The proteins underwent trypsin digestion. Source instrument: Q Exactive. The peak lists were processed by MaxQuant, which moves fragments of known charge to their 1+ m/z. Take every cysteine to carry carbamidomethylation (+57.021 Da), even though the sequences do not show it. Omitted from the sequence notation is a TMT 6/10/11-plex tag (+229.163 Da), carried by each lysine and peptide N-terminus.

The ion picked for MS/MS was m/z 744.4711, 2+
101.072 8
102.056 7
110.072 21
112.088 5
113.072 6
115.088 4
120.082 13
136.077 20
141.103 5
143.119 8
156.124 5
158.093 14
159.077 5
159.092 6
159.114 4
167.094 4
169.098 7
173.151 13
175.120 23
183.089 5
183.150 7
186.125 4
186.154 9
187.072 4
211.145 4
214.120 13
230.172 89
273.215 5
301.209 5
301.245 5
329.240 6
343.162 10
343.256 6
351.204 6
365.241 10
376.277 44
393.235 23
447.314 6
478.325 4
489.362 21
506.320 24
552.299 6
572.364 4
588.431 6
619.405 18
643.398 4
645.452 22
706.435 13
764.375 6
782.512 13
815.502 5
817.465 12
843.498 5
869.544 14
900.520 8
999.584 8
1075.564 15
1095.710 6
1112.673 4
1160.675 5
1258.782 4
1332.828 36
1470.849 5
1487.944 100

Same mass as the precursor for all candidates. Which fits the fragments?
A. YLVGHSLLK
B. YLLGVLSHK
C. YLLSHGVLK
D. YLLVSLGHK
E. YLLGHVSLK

YLLSHGVLK, listed as C.

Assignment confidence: 99%
Assigned peaks: y1+ = 376.28, y2+ = 489.36, y3+ = 588.43, y4+ = 645.45, y5+ = 782.51, y6+ = 869.54, y8+ = 1095.71, b1+ = 393.24, b2+ = 506.32, b3+ = 619.41, b4+ = 706.44, b5+ = 843.50, b6+ = 900.52, b7+ = 999.58, b8+ = 1112.67, a1+ = 365.24, a2+ = 478.33, a5+ = 815.50, precursor+ = 1487.94, Imm-H = 110.07, Imm-Y = 136.08, tag ion = 230.17